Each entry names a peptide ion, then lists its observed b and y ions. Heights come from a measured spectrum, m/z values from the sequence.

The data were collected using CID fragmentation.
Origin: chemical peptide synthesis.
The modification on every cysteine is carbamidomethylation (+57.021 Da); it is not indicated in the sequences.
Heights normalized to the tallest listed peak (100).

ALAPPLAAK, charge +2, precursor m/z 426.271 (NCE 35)
(667.414 100.00) [y7+]
(596.377 70.02) [y6+]
(185.128 47.00) [b2+]
(256.166 33.01) [b3+]
(334.211 31.01) [y7++]
(298.692 8.00) [y6++]
(390.753 2.00) [y8++]
(499.324 1.00) [y5+]
(705.429 1.00) [b8+]

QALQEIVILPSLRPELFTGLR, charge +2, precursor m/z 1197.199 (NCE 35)
(912.559 100.00) [y16++]
(706.425 50.00) [y6+]
(932.520 50.00) [y8+]
(1385.790 35.72) [y12+]
(1687.974 35.72) [b15+]
(1097.651 28.56) [y19++]
(1461.879 21.42) [b13+]
(749.941 14.28) [y13++]
(856.017 14.28) [y15++]
(1008.609 14.28) [b9+]
(1041.109 14.28) [y18++]
(1110.144 14.28) [b20++]
(1133.170 14.28) [y20++]
(1498.874 14.28) [y13+]
(1611.958 14.28) [y14+]
(683.372 7.14) [b6+]
(693.399 7.14) [y12++]
(782.441 7.14) [b7+]
(806.483 7.14) [y14++]
(895.525 7.14) [b8+]
(1088.621 7.14) [y9+]
(1711.026 7.14) [y15+]

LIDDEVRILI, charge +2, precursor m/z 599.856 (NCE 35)
(227.175 100.00) [b2+]
(358.270 87.50) [y3+]
(954.525 62.50) [b8+]
(477.766 50.00) [b8++]
(534.308 50.00) [b9++]
(543.314 50.00) [y9++]
(972.536 37.50) [y8+]
(486.772 25.00) [y8++]
(514.371 25.00) [y4+]
(1067.609 25.00) [b9+]
(245.186 12.50) [y2+]
(841.441 12.50) [b7+]

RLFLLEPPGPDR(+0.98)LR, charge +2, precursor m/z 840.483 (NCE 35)
(772.472 100.00) [b6+]
(908.495 49.00) [y8+]
(1235.678 41.99) [b11+]
(445.288 10.00) [y3+]
(811.442 10.00) [y7+]
(643.429 5.00) [b5+]
(288.203 3.00) [y2+]
(714.389 3.00) [y6+]
(1505.848 3.00) [b13+]
(530.345 2.00) [b4+]
(1023.599 2.00) [b9+]
(417.261 1.00) [b3+]
(1037.537 1.00) [y9+]
(1523.858 1.00) [y13+]

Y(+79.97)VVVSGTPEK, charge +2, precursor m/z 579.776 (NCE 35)
(618.309 100.00) [y6+]
(717.378 60.99) [y7+]
(541.242 56.01) [b4+]
(442.174 52.00) [b3+]
(816.446 42.99) [y8+]
(373.208 39.99) [y3+]
(786.343 32.01) [b7+]
(343.105 29.00) [b2+]
(531.277 27.00) [y5+]
(628.274 11.00) [b5+]
(474.256 5.00) [y4+]
(685.296 3.00) [b6+]
(1012.439 2.00) [b9+]

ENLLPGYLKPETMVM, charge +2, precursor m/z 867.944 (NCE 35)
(1265.627 100.00) [y11+]
(835.405 27.00) [y7+]
(793.418 21.00) [b14++]
(357.177 18.01) [b3+]
(470.261 17.00) [b4+]
(707.310 10.00) [y6+]
(633.317 9.00) [y11++]
(1028.578 9.00) [b9+]
(948.489 8.00) [y8+]
(743.884 7.00) [b13++]
(787.398 6.00) [b7+]
(900.483 6.00) [b8+]
(1486.761 5.00) [b13+]
(689.859 3.00) [y12++]
(1168.574 3.00) [y10+]
(1378.711 3.00) [y12+]
(746.401 2.00) [y13++]
(803.423 2.00) [y14++]
(1111.553 2.00) [y9+]
(1254.673 2.00) [b11+]
(678.364 1.00) [b12++]
(1355.721 1.00) [b12+]

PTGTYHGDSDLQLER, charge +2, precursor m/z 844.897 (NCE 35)
(1032.496 100.00) [y9+]
(1169.555 71.00) [y10+]
(658.388 64.99) [y5+]
(745.847 48.00) [y13++]
(860.447 41.99) [y7+]
(657.299 35.01) [b6+]
(796.371 30.00) [y14++]
(1031.406 30.00) [b10+]
(585.281 18.01) [y10++]
(829.348 18.01) [b8+]
(975.474 16.00) [y8+]
(1332.618 14.00) [y11+]
(1514.676 11.00) [b14+]
(666.813 8.00) [y11++]
(714.321 8.00) [b7+]
(417.246 7.00) [y3+]
(545.304 6.00) [y4+]
(717.336 6.00) [y12++]
(1144.491 6.00) [b11+]
(1272.549 6.00) [b12+]
(520.240 5.00) [b5+]
(773.415 4.00) [y6+]
(1385.633 4.00) [b13+]
(304.162 3.00) [y2+]
(357.177 3.00) [b4+]
(636.778 3.00) [b12++]
(916.380 3.00) [b9+]
(1490.687 3.00) [y13+]
(693.320 2.00) [b13++]
(757.842 2.00) [b14++]
(415.177 1.00) [b8++]
(430.727 1.00) [y7++]
(1433.666 1.00) [y12+]
(1591.735 1.00) [y14+]

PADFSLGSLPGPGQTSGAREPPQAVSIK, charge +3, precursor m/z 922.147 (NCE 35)
(938.997 100.00) [y19++]
(1067.566 35.01) [y22++]
(995.539 12.00) [y20++]
(1039.055 12.00) [y21++]
(1124.108 11.00) [y23++]
(1167.624 10.00) [y24++]
(888.446 9.00) [b9+]
(890.471 8.00) [y18++]
(1124.642 6.00) [y10+]
(861.960 4.00) [y17++]
(775.362 3.00) [b8+]
(839.499 3.00) [y8+]
(1241.158 3.00) [y25++]
(284.124 2.00) [b3+]
(431.193 2.00) [b4+]
(518.225 2.00) [b5+]
(631.309 2.00) [b6+]
(670.370 2.00) [y13++]
(688.330 2.00) [b7+]
(1298.672 2.00) [y26++]
(720.894 1.00) [y14++]
(898.950 1.00) [b19++]
(985.499 1.00) [b10+]
(1160.072 1.00) [b24++]

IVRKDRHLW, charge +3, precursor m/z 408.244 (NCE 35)
(509.817 100.00) [b8++]
(453.275 30.86) [b7++]
(306.174 24.69) [y4++]
(363.688 23.46) [y5++]
(497.356 22.22) [b4+]
(555.320 22.22) [y8++]
(205.097 19.75) [y1+]
(612.383 12.35) [b5+]
(318.181 11.11) [y2+]
(384.746 8.64) [b6++]
(505.786 8.64) [y7++]
(611.341 8.64) [y4+]
(185.134 3.70) [b3++]
(369.261 3.70) [b3+]
(213.160 2.47) [b2+]
(249.182 2.47) [b4++]
(726.368 2.47) [y5+]

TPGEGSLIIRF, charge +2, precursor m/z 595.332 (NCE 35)
(544.809 100.00) [y10++]
(805.493 54.00) [y7+]
(512.793 37.01) [b10++]
(991.557 31.01) [y9+]
(435.271 21.00) [y3+]
(548.355 21.00) [y4+]
(661.440 16.00) [y5+]
(385.172 15.00) [b4+]
(322.187 13.00) [y2+]
(748.472 12.00) [y6+]
(934.536 10.00) [y8+]
(755.393 6.00) [b8+]
(868.477 6.00) [b9+]
(199.108 5.00) [b2+]
(256.129 3.00) [b3+]
(642.309 3.00) [b7+]
(442.193 2.00) [b5+]
(496.282 2.00) [y9++]
(529.225 2.00) [b6+]
(1088.610 1.00) [y10+]

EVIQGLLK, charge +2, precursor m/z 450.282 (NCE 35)
(430.302 100.00) [y4+]
(558.361 64.99) [y5+]
(336.226 54.00) [y6++]
(260.197 33.01) [y2+]
(671.445 24.00) [y6+]
(147.113 15.00) [y1+]
(229.118 7.00) [b2+]
(373.281 5.00) [y3+]
(279.684 3.00) [y5++]
(342.202 3.00) [b3+]
(753.451 2.00) [b7+]
(470.261 1.00) [b4+]
(640.366 1.00) [b6+]

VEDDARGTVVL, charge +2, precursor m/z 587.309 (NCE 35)
(521.762 100.00) [b10++]
(943.448 52.00) [b9+]
(472.228 38.99) [b9++]
(231.170 15.00) [y2+]
(343.659 15.00) [b6++]
(945.500 15.00) [y9+]
(1042.516 12.00) [b10+]
(844.380 8.00) [b8+]
(229.118 7.00) [b2+]
(686.310 6.00) [b6+]
(344.145 4.00) [b3+]
(488.308 4.00) [y5+]
(715.446 4.00) [y7+]
(459.172 3.00) [b4+]
(644.409 3.00) [y6+]
(322.708 2.00) [y6++]
(330.239 2.00) [y3+]
(372.170 2.00) [b7++]
(422.693 2.00) [b8++]
(473.254 2.00) [y9++]
(530.209 2.00) [b5+]
(537.775 2.00) [y10++]
(830.473 2.00) [y8+]
(415.740 1.00) [y8++]
(431.286 1.00) [y4+]
(743.332 1.00) [b7+]

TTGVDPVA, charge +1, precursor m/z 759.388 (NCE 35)
(670.341 100.00) [b7+]
(474.219 56.01) [b5+]
(286.176 33.01) [y3+]
(401.203 33.01) [y4+]
(557.293 13.00) [y6+]
(500.271 7.00) [y5+]
(359.193 4.00) [b4+]
(571.272 4.00) [b6+]
(658.341 3.00) [y7+]
(260.124 2.00) [b3+]

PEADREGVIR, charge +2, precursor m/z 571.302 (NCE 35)
(458.254 100.00) [y8++]
(365.222 73.00) [y6++]
(967.484 28.00) [b9+]
(444.293 24.00) [y4+]
(698.310 13.00) [b6+]
(854.400 12.00) [b8+]
(175.119 9.00) [y1+]
(413.167 9.00) [b4+]
(522.775 7.00) [y9++]
(729.437 6.00) [y6+]
(427.704 5.00) [b8++]
(227.103 4.00) [b2+]
(484.246 4.00) [b9++]
(288.203 2.00) [y2+]
(298.140 2.00) [b3+]
(422.735 2.00) [y7++]
(755.332 2.00) [b7+]
(378.170 1.00) [b7++]
(387.271 1.00) [y3+]
(573.336 1.00) [y5+]
(1044.543 1.00) [y9+]